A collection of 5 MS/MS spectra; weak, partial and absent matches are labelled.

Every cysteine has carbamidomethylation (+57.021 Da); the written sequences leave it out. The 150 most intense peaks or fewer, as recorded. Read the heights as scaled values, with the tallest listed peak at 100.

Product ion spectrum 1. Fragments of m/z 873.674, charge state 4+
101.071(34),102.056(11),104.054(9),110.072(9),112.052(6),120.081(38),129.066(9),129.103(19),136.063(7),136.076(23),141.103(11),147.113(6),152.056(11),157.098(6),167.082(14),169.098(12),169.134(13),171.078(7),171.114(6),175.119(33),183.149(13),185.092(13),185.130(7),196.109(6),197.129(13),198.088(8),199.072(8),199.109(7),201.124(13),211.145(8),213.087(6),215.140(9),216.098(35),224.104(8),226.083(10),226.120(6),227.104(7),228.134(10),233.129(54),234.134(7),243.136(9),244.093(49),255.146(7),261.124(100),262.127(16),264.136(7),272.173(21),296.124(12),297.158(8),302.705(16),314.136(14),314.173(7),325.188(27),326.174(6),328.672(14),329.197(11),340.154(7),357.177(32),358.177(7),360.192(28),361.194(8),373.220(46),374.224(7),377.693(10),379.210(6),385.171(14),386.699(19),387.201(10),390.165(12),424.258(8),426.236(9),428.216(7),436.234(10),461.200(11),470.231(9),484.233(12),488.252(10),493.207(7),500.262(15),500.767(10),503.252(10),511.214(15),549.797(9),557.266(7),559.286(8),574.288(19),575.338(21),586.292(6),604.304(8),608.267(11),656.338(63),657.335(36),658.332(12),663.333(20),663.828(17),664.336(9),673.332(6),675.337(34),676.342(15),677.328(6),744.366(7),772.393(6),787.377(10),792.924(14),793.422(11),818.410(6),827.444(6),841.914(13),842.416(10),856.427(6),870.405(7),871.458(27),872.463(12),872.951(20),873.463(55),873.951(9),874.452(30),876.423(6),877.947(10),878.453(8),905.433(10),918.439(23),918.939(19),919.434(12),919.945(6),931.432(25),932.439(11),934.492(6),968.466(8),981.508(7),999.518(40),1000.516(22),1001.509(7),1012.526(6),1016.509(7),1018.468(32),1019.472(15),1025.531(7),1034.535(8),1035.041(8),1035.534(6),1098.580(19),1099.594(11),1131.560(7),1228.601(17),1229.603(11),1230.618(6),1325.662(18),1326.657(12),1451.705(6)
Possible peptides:
  APYEITPVQVVPYVPSEAGS[Phospho]PPLSGSMPADTPR via the M+2 peak - 60%
  APYEITPVQVVPYVPS[Phospho]EAGSPPLSGSMPADTPR via the M+2 peak - 35%
From protein: RTA1-domain-containing protein (NCU03863, Q7RW71)
What each peak is, assuming the first:
656.34  y6
873.46  b8 M+2
373.22  y3
999.52  b9
101.07  imm(Q)
675.34  b6
175.12  y1
1018.47  y10
360.19  int VPY
325.19  int PVQ
871.46  b8
931.43  y9
136.08  imm(Y)
918.44  y19-98(2+)
1000.52  b9 M+1
272.17  y2
663.33  y13(2+)
918.94  y19-98(2+) M+1
574.29  b5
1098.58  b10
1325.66  y13
1228.60  y12
676.34  b6 M+1
1019.47  y10 M+1
385.17  int PSEA
314.14  int PSE
328.67  y6(2+)
872.46  b8 M+1
296.12  int PSE-18
1326.66  y13 M+1
390.17  int PYE
919.43  y19-98(2+) M+2
169.10  b2
1229.60  y12 M+1
461.20  b4
102.06  imm(E)
932.44  y9 M+1
141.10  a2
488.25  y4
503.25  int PYEI
787.38  y7
470.23  y4-18
104.05  imm(M)
426.24  int TPVQ
424.26  int PVQV
361.19  int VPY M+1
559.29  y5
374.22  y3 M+1
1131.56  y11
255.15  y2-17
981.51  b9-18
557.27  y11-18(2+)
1451.71  y15-98
772.39  b7

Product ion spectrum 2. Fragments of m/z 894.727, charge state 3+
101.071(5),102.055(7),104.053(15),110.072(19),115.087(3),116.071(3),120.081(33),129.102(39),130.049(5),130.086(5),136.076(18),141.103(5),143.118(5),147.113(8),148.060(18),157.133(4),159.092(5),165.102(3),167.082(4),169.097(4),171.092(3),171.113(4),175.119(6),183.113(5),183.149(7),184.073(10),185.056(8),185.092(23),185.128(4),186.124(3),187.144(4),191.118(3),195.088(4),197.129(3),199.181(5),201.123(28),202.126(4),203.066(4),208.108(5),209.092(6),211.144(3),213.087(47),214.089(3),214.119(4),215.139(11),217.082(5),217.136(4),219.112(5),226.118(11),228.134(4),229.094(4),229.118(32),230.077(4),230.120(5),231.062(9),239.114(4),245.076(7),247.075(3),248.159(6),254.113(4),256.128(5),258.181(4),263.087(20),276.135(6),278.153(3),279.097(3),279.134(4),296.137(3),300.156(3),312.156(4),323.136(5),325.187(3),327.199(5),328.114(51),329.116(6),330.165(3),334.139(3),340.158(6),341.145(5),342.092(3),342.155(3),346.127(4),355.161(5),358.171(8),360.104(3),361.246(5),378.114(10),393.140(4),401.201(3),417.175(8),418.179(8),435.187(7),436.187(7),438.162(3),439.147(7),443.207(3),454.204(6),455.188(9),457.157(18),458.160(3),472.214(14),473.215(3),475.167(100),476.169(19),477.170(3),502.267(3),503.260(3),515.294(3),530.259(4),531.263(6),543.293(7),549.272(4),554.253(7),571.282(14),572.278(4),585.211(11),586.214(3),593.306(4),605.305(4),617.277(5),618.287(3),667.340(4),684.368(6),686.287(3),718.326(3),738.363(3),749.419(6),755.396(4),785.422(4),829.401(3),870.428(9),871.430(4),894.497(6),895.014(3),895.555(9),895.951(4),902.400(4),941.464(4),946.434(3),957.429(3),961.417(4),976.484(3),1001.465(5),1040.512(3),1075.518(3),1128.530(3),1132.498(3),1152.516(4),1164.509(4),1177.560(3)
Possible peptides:
  NDKNVLADMMLNETHGFFQPDDE via the M+2 peak - 75%
  NDKNVLADMMLN[Deamidated]ETHGFFQPDDE via the M+1 peak - 25%
From protein: Histidine phosphotransferase-1 (hpt-1, V5IQ72)
What each peak is, assuming the first:
475.17  y4
328.11  int PDD
120.08  imm(F)
263.09  y2
476.17  y4 M+1
110.07  imm(H)
148.06  y1
457.16  y4-18
104.05  imm(M)
571.28  b5
472.21  b4
585.21  y5-18
378.11  y3
455.19  b4-17
870.43  b8
358.17  b3
245.08  y2-18
102.06  imm(E)
554.25  b5-17
340.16  b3-18
329.12  int PDD M+1
454.20  b4-18
684.37  b6
341.15  b3-17
130.05  y1-18
327.20  int NVL
1001.47  b9
101.07  imm(Q)
871.43  b8 M+1
230.08  b2
755.40  b7
667.34  b6-17
458.16  y4-18 M+1
477.17  y4 M+2
360.10  y3-18
473.22  b4 M+1
342.16  int HGF
300.16  int LAD
296.14  int THG
586.21  y5-18 M+1
957.43  b17-17(2+)
1132.50  b10

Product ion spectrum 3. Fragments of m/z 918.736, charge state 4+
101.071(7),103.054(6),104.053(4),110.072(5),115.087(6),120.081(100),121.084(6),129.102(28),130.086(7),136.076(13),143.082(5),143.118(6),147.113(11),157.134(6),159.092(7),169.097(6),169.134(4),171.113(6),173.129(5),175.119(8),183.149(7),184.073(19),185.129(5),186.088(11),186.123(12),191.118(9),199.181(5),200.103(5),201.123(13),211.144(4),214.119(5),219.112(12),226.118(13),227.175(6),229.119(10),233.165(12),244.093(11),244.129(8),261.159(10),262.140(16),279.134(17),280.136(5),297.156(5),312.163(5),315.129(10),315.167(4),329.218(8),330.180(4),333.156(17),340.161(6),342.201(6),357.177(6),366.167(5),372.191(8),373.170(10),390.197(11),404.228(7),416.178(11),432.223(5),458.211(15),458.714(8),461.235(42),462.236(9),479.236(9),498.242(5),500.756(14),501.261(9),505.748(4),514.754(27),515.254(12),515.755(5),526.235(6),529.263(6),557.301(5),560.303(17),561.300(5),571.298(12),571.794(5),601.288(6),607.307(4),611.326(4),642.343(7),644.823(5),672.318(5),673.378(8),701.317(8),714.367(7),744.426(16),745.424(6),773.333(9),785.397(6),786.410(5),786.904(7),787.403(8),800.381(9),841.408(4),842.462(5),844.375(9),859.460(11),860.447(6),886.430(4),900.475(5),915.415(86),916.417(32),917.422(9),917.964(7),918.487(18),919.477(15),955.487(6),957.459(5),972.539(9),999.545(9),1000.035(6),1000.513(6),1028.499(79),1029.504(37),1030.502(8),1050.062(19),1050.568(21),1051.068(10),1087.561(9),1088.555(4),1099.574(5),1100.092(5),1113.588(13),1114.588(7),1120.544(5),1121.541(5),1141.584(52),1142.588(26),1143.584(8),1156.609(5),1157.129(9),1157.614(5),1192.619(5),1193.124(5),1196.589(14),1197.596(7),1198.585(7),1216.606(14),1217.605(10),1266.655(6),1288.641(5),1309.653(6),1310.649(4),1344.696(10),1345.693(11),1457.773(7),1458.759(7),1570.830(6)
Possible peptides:
  AAGDRTEVDLIFANVTAQDILLKEDLDALVAQDK via the M+1 peak - 85%
  something else - 15%
Matched intensity: 73%
From protein: NADH-cytochrome b5 reductase 1 (cbr1, Q7RXL1)
Order taken from the database: R5-E7, N14-V15, A17-L21
What each peak is:
120.08  imm(F)
915.42  b9
1028.50  b10
1141.58  b11
461.24  y4
1029.50  b10 M+1
916.42  b9 M+1
129.10  y1-18
514.75  b10(2+)
1142.59  b11 M+1
1050.57  y19(2+) M+1
1050.06  y19(2+)
918.49  precursor(4+)
560.30  y5
333.16  int FAN
262.14  y2
744.43  y7
458.21  b9(2+)
1216.61  y11
201.12  int VT
1113.59  a11
233.17  int IF-28
219.11  int FA
515.25  b10(2+) M+1
571.30  b11(2+)
186.12  int NV-28
390.20  y3
859.46  y8
186.09  int AN
147.11  y1
1345.69  y12 M+1
416.18  int TAQD
244.09  int QD
1344.70  y12
1051.07  y19(2+) M+2
229.12  int EV
373.17  y3-17
315.13  b4
1217.61  y11 M+1
261.16  int IF
191.12  int FA-28
917.42  b9 M+2
999.55  y18(2+)
972.54  y9
1087.56  y10
462.24  y4 M+1
800.38  b8
1030.50  b10 M+2
372.19  y3-18
1143.58  b11 M+2
458.71  b9(2+) M+1
701.32  b7
787.40  b15(2+) M+1
244.13  y2-18
673.38  y6
1114.59  a11 M+1
101.07  imm(Q)
1457.77  y13
786.90  b15(2+)
130.09  y1-17
115.09  a2
227.18  int LI
745.42  y7 M+1
342.20  int DLI
143.12  int VA-28
157.13  int AL-28
121.08  imm(F) M+1
171.11  int VA
357.18  int QDI
1156.61  y21(2+)
143.08  b2
432.22  int FANV
900.48  b25(3+)
200.10  b3
214.12  int NV
644.82  b12(2+)
199.18  int LI-28
515.76  b10(2+) M+2
1288.64  b12
173.13  int VT-28
185.13  int AL
297.16  int NVT-18
505.75  b10-18(2+)
315.17  int NVT
1088.56  y10 M+1

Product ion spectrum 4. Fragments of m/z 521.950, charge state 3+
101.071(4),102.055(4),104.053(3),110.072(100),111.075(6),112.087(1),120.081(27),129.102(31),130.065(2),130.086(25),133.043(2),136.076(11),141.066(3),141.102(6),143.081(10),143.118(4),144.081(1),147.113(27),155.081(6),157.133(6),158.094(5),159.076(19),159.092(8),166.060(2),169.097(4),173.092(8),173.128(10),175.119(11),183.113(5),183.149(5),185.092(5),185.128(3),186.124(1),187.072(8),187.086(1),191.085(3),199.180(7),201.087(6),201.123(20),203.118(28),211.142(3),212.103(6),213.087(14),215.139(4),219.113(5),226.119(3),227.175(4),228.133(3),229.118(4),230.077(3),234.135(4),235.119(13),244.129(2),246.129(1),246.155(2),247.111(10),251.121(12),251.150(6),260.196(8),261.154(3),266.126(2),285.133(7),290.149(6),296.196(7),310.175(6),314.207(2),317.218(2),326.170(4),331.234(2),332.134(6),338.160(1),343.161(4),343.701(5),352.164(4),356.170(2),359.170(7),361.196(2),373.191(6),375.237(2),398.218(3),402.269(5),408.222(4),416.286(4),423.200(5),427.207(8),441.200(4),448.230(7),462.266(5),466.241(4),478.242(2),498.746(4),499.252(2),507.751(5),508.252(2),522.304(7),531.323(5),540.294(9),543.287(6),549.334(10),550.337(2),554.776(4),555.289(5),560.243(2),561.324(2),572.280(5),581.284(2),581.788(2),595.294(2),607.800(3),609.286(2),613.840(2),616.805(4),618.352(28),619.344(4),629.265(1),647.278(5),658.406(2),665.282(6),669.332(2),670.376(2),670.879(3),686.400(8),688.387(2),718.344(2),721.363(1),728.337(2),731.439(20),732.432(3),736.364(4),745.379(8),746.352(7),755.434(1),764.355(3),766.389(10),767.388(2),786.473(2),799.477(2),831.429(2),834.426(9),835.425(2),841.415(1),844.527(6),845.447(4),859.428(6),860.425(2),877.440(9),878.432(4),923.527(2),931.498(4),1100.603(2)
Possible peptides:
  HPDIDSVIHFAALK via the M+1 peak - 99%
Matched intensity: 40%
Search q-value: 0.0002
From protein: UDP-glucose 4-epimerase (NCU04442, Q7RZ32)
Order taken from the database: H1-P2, D3-I4, D5-S6
What each peak is:
110.07  imm(H)
129.10  y1-18
147.11  y1
120.08  imm(F)
130.09  y1-17
235.12  b2
549.33  y5
877.44  b8
260.20  y2
427.21  int HFAA
686.40  y6
746.35  b7-18
290.15  int FAA
665.28  b6
859.43  b8-18
111.08  imm(H) M+1
332.13  b3-18
507.75  b9(2+)
343.70  y6(2+)
402.27  y4
572.28  b10-18(2+)
647.28  b6-18
616.81  b11(2+)
441.20  int PDID
326.17  int PDI
736.36  a7
498.75  b9-18(2+)
607.80  b11-18(2+)
398.22  int IHF
764.36  b7
331.23  y3
799.48  y7
550.34  y5 M+1
508.25  b9(2+) M+1
581.28  b10(2+)
1100.60  y10
356.17  int HFA
581.79  b10(2+) M+1
314.21  y3-17
860.43  b8-18 M+1
560.24  b5-18
499.25  b9-18(2+) M+1

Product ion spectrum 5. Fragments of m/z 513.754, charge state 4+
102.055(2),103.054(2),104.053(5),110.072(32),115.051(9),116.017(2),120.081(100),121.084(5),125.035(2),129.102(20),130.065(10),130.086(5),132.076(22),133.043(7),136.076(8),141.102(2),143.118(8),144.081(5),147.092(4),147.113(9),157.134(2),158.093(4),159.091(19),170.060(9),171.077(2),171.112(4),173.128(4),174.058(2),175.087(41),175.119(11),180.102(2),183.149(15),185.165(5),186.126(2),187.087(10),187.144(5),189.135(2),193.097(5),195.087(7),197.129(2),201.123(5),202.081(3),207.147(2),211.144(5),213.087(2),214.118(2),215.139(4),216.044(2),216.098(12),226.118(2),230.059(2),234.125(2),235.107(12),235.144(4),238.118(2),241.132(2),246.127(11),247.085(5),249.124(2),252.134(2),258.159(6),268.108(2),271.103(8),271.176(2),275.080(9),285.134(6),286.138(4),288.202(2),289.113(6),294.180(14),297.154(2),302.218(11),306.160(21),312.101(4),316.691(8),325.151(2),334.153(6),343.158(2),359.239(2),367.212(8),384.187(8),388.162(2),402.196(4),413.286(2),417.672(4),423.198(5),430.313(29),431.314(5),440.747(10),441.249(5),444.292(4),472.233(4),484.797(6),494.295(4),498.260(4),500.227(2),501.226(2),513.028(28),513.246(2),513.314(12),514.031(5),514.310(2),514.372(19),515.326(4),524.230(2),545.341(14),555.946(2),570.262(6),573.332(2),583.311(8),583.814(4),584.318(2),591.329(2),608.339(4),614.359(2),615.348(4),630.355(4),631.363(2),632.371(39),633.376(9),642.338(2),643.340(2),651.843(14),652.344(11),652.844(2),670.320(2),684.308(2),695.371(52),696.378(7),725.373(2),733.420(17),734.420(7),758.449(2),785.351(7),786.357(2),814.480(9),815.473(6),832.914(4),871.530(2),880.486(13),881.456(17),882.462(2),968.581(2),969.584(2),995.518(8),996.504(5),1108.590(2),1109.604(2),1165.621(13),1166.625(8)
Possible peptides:
  NCLTNFHGLDFTSDK[Methyl]LR - 85%
  something else - 15%
Matched intensity: 40%
From protein: Small ribosomal subunit protein eS1 (rps1, Q871N9)
Order taken from the database: N1-C2, T4-N5
What each peak is:
120.08  imm(F)
632.37  y5
110.07  imm(H)
430.31  y3
733.42  y6
545.34  y4
651.84  y11(2+)
1165.62  y10
880.49  y7
175.12  y1
652.34  y11(2+) M+1
440.75  y7(2+)
633.38  y5 M+1
275.08  b2
583.31  y10(2+)
995.52  y8
1166.63  y10 M+1
316.69  y5(2+)
367.21  y6(2+)
133.04  imm(C(cam))
734.42  y6 M+1
247.09  a2
423.20  int HGLD
121.08  imm(F) M+1
431.31  y3 M+1
441.25  y7(2+) M+1
583.81  y10(2+) M+1
615.35  y5-17
832.91  y14(2+)
498.26  y8(2+)
286.14  int GLD
158.09  y1-17
1108.59  y9
500.23  int TNFH
652.84  y11(2+) M+2
288.20  y2
413.29  y3-17
207.15  y3-17(2+)
725.37  y12(2+)
271.18  y2-17
388.16  b3
584.32  y10(2+) M+2
614.36  y5-18

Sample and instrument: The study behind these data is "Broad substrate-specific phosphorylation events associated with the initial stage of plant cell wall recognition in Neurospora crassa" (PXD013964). The sample was prepared from Neurospora crassa. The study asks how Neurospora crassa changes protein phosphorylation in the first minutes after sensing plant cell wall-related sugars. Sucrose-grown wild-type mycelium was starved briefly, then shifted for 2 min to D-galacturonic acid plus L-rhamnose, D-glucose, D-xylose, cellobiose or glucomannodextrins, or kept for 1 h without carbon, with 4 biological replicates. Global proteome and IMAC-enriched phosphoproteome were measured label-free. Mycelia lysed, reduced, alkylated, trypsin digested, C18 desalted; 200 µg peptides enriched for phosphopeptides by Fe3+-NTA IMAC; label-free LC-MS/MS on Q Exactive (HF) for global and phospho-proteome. Proteins were proteolysed with trypsin.